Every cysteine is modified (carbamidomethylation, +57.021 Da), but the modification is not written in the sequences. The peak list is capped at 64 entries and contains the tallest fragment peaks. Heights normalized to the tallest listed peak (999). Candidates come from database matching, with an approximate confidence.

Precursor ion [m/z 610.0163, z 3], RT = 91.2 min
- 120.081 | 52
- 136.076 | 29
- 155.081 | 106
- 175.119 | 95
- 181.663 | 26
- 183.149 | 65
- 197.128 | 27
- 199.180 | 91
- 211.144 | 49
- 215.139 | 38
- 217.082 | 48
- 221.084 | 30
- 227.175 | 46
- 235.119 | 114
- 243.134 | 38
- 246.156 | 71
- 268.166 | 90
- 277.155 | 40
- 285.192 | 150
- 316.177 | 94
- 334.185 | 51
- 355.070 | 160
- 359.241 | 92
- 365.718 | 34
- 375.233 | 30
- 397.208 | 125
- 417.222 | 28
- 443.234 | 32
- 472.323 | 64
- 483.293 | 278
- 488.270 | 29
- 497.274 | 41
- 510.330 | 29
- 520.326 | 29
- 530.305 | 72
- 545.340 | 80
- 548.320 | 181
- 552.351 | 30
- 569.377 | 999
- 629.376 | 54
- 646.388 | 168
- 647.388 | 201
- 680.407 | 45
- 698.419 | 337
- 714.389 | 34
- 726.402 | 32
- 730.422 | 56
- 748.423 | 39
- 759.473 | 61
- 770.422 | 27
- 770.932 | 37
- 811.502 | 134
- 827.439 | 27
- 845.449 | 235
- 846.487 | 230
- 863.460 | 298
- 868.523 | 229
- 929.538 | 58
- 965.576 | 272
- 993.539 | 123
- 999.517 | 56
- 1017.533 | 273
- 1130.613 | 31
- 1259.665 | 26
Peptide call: HPVTLVTDPGLEPIIAR
Est. probability: 0.99
Alternatives: none
Chemical formula: C83H138N22O24
Calculated mass: 1827.0254 Da
Intensity explained: 80%
Bonds covered: 13 of 16
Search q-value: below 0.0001
Protein: S-sulfocysteine synthase (cysK2, Q79FV4)
Position in protein: 109-125
Taxon: Mycobacterium tuberculosis
Order taken from the database: H1-P2, T4-L5, T7-D8
Fragment assignments:
- 120.081 | 52 ?
- 136.076 | 29 ?
- 155.081 | 106 internal PG
- 175.119 | 95 y1+
- 181.663 | 26 ?
- 183.149 | 65 internal PI-CO
- 197.128 | 27 internal PV
- 199.180 | 91 internal II-CO
- 211.144 | 49 internal PI
- 215.139 | 38 internal TL
- 217.082 | 48 internal TD
- 221.084 | 30 ?
- 227.175 | 46 internal II
- 235.119 | 114 b2+
- 243.134 | 38 internal LE
- 246.156 | 71 y2+
- 268.166 | 90 internal PGL
- 277.155 | 40 ?
- 285.192 | 150 y5++
- 316.177 | 94 b3-H2O+
- 334.185 | 51 b3+
- 355.070 | 160 ?
- 359.241 | 92 y3+
- 365.718 | 34 b7-H2O++
- 375.233 | 30 ?
- 397.208 | 125 internal PGLE
- 417.222 | 28 b4-H2O+
- 443.234 | 32 ?
- 472.323 | 64 y4+
- 483.293 | 278 y9++
- 488.270 | 29 ?
- 497.274 | 41 ?
- 510.330 | 29 internal PVTLV
- 520.326 | 29 a5+
- 530.305 | 72 b5-H2O+
- 545.340 | 80 ?
- 548.320 | 181 b5+
- 552.351 | 30 y5-NH3+
- 569.377 | 999 y5+
- 629.376 | 54 b6-H2O+
- 646.388 | 168 ?
- 647.388 | 201 b6+
- 680.407 | 45 y6-H2O+
- 698.419 | 337 y6+
- 714.389 | 34 ?
- 726.402 | 32 b14-H2O++
- 730.422 | 56 b7-H2O+
- 748.423 | 39 ?
- 759.473 | 61 ?
- 770.422 | 27 ?
- 770.932 | 37 ?
- 811.502 | 134 y7+
- 827.439 | 27 ?
- 845.449 | 235 b8-H2O+
- 846.487 | 230 ?
- 863.460 | 298 b8+
- 868.523 | 229 y8+
- 929.538 | 58 ?
- 965.576 | 272 y9+
- 993.539 | 123 ?
- 999.517 | 56 b10-H2O+
- 1017.533 | 273 b10+
- 1130.613 | 31 b11+
- 1259.665 | 26 b12+

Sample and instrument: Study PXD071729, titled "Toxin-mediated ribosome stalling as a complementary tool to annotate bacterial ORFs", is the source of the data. Species of origin: Mycobacterium tuberculosis H37Rv. Enzyme: trypsin. Instrument: Orbitrap Eclipse.